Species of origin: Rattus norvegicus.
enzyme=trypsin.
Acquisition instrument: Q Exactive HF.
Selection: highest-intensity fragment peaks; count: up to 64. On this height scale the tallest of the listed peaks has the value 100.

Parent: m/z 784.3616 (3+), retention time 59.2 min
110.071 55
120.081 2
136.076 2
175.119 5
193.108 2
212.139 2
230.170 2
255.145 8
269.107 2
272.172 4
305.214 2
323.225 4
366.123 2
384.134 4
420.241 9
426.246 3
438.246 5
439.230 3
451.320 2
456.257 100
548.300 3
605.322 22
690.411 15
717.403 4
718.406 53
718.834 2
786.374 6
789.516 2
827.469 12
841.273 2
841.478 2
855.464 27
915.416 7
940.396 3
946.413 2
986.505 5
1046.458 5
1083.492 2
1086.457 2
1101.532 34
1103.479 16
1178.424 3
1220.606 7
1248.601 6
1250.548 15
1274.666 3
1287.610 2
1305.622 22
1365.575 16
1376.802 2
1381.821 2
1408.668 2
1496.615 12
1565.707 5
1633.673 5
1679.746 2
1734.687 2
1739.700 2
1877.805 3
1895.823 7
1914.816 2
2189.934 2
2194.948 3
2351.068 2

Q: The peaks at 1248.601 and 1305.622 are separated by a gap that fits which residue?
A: The gap is 57.021, which matches glycine (G), residue mass 57.021.

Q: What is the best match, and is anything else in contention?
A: (+304.21)-DQGLHMDFGMENTDPSPR
Confidence: 99%
Also possible: none

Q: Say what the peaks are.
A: immonium H 110.071, immonium F 120.081, y(1) 175.119, y(2)-NH3 255.145, internal-HM 269.107, y(2) 272.172, whole tag 305.214, internal-HMD 384.134, b(1) 420.241, y(4)-H2O 438.246, y(4)-NH3 439.230, y(4) 456.257, b(2) 548.300, b(3) 605.322, a(4) 690.411, b(4) 718.406, b(10)^2 718.834, y(7) 786.374, a(5) 827.469, b(5) 855.464, y(8) 915.416, b(6) 986.505, y(9) 1046.458, y(10)-NH3 1086.457, b(7) 1101.532, y(10) 1103.479, a(8) 1220.606, b(8) 1248.601, y(11) 1250.548, b(9)-H2O 1287.610, b(9) 1305.622, y(12) 1365.575, y(13) 1496.615, b(11) 1565.707, y(14) 1633.673, b(12) 1679.746, b(14)-H2O 1877.805, b(14) 1895.823, y(17)-NH3 1914.816, prec 2351.068